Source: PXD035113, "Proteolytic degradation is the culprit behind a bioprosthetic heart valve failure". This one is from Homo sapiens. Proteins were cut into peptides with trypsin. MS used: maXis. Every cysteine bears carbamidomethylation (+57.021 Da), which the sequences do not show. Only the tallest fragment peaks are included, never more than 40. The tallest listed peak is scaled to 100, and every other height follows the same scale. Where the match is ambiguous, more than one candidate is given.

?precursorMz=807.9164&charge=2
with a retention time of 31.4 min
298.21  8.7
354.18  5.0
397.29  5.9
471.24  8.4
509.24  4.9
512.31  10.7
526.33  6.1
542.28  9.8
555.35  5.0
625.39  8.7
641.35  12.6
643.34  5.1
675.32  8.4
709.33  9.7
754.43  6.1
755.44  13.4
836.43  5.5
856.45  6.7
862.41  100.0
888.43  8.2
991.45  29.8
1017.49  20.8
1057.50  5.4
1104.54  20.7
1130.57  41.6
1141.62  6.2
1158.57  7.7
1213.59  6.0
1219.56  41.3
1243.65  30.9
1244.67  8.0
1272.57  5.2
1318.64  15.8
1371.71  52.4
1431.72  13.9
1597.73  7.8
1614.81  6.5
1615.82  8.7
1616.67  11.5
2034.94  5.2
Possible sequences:
1. VHQYFNVELIQPGA (confidence 90%)
Modifications: none | Chemical formula: C75H111N19O21 | Calculated monoisotopic mass: 1613.8202 Da | Mass error: -1.2 ppm | Share of listed intensity explained: 29% | Cleavages seen: 6 of 13 | Precursor neutral mass: 1613.818 Da | Peptide ends: one end was not made by the enzyme | Residues the ladder does not order: V1-F5, N6-V7, P12-A14
Interpreted peaks: b5+ (675.32); b7+ (888.43); b8+ (1017.49); b8++ (509.24); b9+ (1130.57); b10+ (1243.65); b11+ (1371.71); y4-H2O+ (354.18)